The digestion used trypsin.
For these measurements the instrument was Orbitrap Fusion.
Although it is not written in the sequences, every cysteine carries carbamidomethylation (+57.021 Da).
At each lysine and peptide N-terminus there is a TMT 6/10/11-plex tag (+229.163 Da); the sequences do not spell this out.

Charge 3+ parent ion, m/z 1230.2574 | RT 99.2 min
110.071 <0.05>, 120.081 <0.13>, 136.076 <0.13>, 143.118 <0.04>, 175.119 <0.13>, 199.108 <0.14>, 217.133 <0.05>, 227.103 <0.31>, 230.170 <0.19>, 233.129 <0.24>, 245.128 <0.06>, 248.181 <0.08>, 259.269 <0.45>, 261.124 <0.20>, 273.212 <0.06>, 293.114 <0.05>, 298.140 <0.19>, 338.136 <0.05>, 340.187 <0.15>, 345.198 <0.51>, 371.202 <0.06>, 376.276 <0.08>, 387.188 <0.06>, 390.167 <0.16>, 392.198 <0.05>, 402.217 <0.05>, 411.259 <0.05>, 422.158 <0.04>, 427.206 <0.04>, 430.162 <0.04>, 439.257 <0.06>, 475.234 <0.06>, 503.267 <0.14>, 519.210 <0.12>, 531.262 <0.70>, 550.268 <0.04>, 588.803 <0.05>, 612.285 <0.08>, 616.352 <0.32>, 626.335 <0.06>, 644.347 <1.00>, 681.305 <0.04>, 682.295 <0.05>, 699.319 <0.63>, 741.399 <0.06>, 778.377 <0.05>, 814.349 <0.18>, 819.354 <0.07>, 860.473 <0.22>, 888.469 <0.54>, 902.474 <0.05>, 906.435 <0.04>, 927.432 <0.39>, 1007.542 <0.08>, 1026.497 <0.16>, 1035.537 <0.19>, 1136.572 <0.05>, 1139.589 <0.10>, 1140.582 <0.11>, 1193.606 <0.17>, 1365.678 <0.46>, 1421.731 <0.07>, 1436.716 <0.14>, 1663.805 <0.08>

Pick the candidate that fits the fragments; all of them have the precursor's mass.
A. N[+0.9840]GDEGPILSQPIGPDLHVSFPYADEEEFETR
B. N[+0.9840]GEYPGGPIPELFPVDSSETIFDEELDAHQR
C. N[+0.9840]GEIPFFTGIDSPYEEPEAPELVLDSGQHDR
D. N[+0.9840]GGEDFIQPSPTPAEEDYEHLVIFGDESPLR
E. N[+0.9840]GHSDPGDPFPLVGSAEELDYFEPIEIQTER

Choose C, N[+0.9840]GEIPFFTGIDSPYEEPEAPELVLDSGQHDR.

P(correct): 99%
Annotated peaks: Imm-H = 110.07; Imm-F = 120.08; Imm-Y = 136.08; y(1) = 175.12; int. EP-CO = 199.11; int. PF-CO = 217.13; int. EP = 227.10; whole tag = 230.17; int. PY-CO = 233.13; int. PF = 245.13; int. PY = 261.12; int. YE = 293.11; int. PEA = 298.14; int. EIP = 340.19; b(1) = 345.20; int. TGID = 387.19; int. PYE = 390.17; int. PFF = 392.20; b(2) = 402.22; int. YEE = 422.16; y(3) = 427.21; int. PELV = 439.26; a(3) = 503.27; int. PYEE = 519.21; b(3) = 531.26; int. PFFTG = 550.27; y(5) = 612.29; a(4) = 616.35; b(4)-H2O = 626.34; b(4) = 644.35; y(6)-H2O = 681.31; y(6)-NH3 = 682.30; y(6) = 699.32; b(5) = 741.40; y(7) = 814.35; a(6) = 860.47; b(6) = 888.47; y(8) = 927.43; a(7) = 1007.54; y(9) = 1026.50; b(7) = 1035.54; y(10) = 1139.59; y(10) iso1 = 1140.58; b(9) = 1193.61; y(12) = 1365.68; y(13) = 1436.72